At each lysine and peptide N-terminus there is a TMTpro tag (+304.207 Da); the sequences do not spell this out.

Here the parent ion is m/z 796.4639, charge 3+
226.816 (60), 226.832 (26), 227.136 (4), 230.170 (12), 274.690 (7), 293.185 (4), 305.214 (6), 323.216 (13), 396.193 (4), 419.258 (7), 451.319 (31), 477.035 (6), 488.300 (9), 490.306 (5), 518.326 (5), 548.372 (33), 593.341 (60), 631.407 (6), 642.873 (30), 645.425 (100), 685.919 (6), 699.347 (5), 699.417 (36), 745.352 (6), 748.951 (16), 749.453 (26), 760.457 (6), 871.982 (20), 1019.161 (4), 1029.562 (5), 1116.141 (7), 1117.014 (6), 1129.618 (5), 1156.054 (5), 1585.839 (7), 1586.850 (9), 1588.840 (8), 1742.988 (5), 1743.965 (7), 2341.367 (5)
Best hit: GEKFDVIVMDPPK
Confidence: 99%
PTMs: only the fixed ones
Calculated mass: 2386.3752 Da
Precursor error: -2.2 ppm
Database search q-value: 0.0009
Assigned peaks: 645.425 y3 | 593.341 b5^2 | 699.417 b7^2 | 548.372 y2 | 451.319 y1 | 642.873 b6^2 | 749.453 b8^2 13C | 871.982 b10^2 | 748.951 b8^2 | 323.216 y3^2 | 274.690 y2^2 | 305.214 whole tag | 760.457 y4

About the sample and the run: Protein cleavage by trypsin. The spectra were recorded on Orbitrap Fusion Lumos.